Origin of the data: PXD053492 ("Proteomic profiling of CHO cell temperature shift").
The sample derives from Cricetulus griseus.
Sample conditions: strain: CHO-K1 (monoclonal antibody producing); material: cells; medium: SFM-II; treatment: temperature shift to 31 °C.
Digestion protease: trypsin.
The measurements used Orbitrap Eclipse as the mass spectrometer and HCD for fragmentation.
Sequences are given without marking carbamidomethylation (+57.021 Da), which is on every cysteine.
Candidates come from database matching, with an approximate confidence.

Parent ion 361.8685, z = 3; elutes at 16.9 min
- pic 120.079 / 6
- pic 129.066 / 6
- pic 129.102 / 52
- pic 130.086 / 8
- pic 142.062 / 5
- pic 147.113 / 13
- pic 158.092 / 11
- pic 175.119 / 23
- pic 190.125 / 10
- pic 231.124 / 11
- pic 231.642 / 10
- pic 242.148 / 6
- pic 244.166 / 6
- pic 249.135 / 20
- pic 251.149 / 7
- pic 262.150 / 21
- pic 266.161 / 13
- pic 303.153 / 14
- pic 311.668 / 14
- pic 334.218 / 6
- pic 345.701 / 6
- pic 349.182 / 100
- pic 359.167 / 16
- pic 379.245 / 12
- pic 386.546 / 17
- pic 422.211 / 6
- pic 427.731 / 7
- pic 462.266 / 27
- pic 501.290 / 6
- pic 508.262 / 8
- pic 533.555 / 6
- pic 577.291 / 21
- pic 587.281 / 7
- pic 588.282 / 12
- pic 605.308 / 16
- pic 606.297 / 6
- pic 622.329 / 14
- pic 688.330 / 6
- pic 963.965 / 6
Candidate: KHLQDLSSR
Confidence: high
Chemical formula: C45H78N16O15; Monoisotopic mass: 1082.5833 Da; Error: +0.4 ppm; Explained intensity: 60%; Bond coverage: 7 of 8; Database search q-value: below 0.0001; Observed mass: 1082.584 Da
Peaks accounted for: 349.182 is y3; 462.266 is y4; 175.119 is y1; 262.150 is y2; 577.291 is y5; 249.135 is b2-17; 605.308 is b5-17; 303.153 is b5-17^2; 622.329 is b5; 311.668 is b5^2; 266.161 is b2; 379.245 is b3; 158.092 is y1-17; 190.125 is b3^2; 251.149 is internal HL; 242.148 is internal LQ; 688.330 is y6-17